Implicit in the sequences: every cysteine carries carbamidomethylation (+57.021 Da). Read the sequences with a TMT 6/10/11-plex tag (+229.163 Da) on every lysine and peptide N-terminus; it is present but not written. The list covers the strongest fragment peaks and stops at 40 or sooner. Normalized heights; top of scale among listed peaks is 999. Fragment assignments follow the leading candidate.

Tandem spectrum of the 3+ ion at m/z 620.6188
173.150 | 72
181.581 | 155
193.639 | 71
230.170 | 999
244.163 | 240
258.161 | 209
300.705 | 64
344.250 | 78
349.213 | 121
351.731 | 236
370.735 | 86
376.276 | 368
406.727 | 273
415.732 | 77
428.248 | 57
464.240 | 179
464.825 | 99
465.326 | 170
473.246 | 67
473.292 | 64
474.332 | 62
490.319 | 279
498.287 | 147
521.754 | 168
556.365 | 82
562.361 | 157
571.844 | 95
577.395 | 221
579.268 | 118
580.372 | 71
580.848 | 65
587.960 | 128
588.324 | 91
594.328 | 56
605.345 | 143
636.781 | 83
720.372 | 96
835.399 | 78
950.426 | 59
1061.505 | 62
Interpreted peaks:
230.170: whole tag
376.276: y1+
490.319: y2+
406.727: b5-H3PO4++
258.161: b2++
464.240: b6-H3PO4++
521.754: b7-H3PO4++
498.287: b2-NH3+
605.345: y3+
587.960: p-H3PO4+++
349.213: b4-H3PO4++
579.268: b8-H3PO4++
720.372: y4+
588.324: y3-NH3+
636.781: b9-H3PO4++
835.399: y5+
193.639: b1++
473.292: y2-NH3+
950.426: y6+
Putative peptide: REIS[Phospho]DDDDDNK
Confidence in the match: very strong, 99%
PTMs: phosphorylation on S4; Molecular formula: C66[13C]8H121N18[15N]2O33P; Mass error: -0.3 ppm; Share of listed intensity explained: 62%; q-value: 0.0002; Source protein: Uncharacterized protein (PF3D7_1419600, Q8ILQ4); Protein positions: 402-412; Protein's organism: Plasmodium falciparum; Observed mass: 1858.835 Da

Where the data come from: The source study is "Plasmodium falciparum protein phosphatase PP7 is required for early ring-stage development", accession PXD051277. This one is from Plasmodium falciparum 3D7. The sample: strain: 3D7 DiCre PP7-HA:loxP; material: schizonts (saponin-lysed parasite pellet); medium: RPMI 1640 with Albumax II in human erythrocytes; extract: SMOAC phosphopeptide enrichment, basic reversed-phase fractionation; tmt channels: vehicle (DMSO) vs rapamycin-induced PP7 disruption, 5 each; fraction: fraction 4. The peptides result from digestion with trypsin. The mass spectrometer used was Orbitrap Eclipse, with HCD as the fragmentation method.